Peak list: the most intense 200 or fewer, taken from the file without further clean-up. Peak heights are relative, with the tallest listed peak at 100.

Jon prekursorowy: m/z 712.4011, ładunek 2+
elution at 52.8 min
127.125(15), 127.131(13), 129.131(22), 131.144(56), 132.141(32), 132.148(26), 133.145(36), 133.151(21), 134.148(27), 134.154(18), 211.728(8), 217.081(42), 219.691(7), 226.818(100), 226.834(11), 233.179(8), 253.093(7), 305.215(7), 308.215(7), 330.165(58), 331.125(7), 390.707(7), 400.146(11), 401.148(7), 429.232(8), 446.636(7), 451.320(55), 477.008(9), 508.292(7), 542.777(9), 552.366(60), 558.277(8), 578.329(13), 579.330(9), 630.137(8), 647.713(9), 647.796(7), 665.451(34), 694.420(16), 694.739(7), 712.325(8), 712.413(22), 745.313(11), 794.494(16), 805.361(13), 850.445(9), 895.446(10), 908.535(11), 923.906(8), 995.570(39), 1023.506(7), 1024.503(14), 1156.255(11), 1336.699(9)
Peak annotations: y1 (451.32), y2 (552.37), y3 (665.45), y4 (794.49), y5 (908.54), y6 (995.57), b2 (217.08), b3 (330.17), b4 (429.23), internal SNE (331.13), intact tag (305.22), reporter ion (127.13), reporter ion (127.13), reporter ion (129.13), reporter ion (131.14), reporter ion (132.14), reporter ion (132.15), reporter ion (133.15), reporter ion (133.15), reporter ion (134.15), reporter ion (134.15)
Candidate: SELVSNELTK(tmtpro)
Confidence in the match: secure, 99%
Alternatives: none close
Modified residues: a TMTpro tag on K10
Molecular formula: C55[13C]7H107N13[15N]2O22
Calculated monoisotopic mass: 1422.7891 Da
Cleavages seen: 8 of 9
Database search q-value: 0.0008
Observed mass: 1422.788 Da
Order not fixed by the main ion series: S1-E2

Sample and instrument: Protease: trypsin. Analysis was carried out on Orbitrap Fusion Lumos.